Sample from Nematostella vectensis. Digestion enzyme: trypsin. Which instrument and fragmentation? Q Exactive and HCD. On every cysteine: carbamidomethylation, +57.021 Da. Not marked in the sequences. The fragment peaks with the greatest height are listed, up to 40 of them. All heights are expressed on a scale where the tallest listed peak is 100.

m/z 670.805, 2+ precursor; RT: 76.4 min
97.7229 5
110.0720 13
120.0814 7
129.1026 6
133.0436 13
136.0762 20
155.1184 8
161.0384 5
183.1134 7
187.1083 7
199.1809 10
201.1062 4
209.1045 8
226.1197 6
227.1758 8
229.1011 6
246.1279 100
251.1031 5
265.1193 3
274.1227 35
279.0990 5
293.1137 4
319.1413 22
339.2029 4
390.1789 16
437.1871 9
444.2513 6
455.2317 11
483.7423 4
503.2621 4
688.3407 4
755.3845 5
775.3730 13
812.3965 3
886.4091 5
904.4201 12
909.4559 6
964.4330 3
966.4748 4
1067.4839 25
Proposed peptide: CLYESNAIAHY [confident]
Bond coverage: 7 of 10
Source protein: Elongation factor 1-gamma (NEMVEDRAFT_v1g178546, A7RIW1)
Taxon: Nematostella vectensis
Peak annotations:
319.1413: y2+
390.1789: y3+
503.2621: y4+
688.3407: y6+
775.3730: y7+
904.4201: y8+
1067.4839: y9+
274.1227: b2+
437.1871: b3+
886.4091: y8-H2O+
133.0436: a1+
246.1279: a2+
209.1045: internal AH
265.1193: internal YE-CO
293.1137: internal YE
110.0720: imm. H
136.0762: imm. Y